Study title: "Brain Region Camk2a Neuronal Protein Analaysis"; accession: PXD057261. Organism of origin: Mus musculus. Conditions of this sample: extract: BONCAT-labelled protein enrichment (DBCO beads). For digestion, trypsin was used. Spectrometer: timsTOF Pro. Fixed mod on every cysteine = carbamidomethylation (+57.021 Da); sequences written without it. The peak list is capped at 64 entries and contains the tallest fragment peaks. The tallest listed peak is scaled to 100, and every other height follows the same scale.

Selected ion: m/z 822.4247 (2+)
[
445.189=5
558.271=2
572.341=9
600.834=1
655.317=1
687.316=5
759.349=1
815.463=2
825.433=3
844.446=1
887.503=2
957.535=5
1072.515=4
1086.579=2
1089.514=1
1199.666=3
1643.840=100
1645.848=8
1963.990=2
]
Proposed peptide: [-18.0106]-EWFLEAAKDPSAVAK (0.35); anything else (0.65)
Marked peaks:
mz,ion
445.189,b3
558.271,b4
572.341,y6
655.317,b12-H2O^2
687.316,b5
815.463,y8
957.535,y10
1072.515,b9
1086.579,y11
1199.666,y12
1643.840,precursor